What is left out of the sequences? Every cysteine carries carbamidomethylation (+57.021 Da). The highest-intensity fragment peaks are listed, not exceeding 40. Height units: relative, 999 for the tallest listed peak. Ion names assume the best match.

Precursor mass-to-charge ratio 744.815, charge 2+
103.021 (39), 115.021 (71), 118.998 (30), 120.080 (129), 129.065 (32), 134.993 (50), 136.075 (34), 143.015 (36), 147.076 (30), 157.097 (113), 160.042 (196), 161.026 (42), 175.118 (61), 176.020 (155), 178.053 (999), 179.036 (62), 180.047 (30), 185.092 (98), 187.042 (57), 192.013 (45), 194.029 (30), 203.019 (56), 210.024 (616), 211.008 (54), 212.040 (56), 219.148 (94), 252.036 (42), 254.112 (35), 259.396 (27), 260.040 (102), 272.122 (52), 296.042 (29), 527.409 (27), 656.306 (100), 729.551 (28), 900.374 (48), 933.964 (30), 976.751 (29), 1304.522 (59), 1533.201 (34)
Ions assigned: 175.118 y1 +R; 656.306 y5; 900.374 y7 +ED; 1304.522 y11; 185.092 b2 +SP; 272.122 b3 +S; 254.112 b3-H2O; 157.097 a2; 120.080 Imm-F; 136.075 Imm-Y
Likeliest peptide: SPSSTEEDYFGNR
P(correct): 0.90
PTMs: none; Molecular formula: C62H89N17O26; Monoisotopic mass: 1487.6165 Da; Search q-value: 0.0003; From protein: 4930432K09Rik protein (Prr27, Q3SYJ2); Location: 27-39; Neutral mass: 1487.615 Da; Order not shown by the fragments: S1-P2, S4-E6, E7-D8, Y9-N12

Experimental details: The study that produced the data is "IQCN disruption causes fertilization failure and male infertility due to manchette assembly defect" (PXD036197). Organism of origin: Mus musculus. Recorded for this sample: strain: C57BL/6J; material: testis; time: 8 weeks of age; extract: calmodulin immunoprecipitation eluate. Proteolysis: trypsin. For these measurements the instrument was Q Exactive HF. Where isotope peaks gave a fragment's charge, it was converted to its singly charged m/z.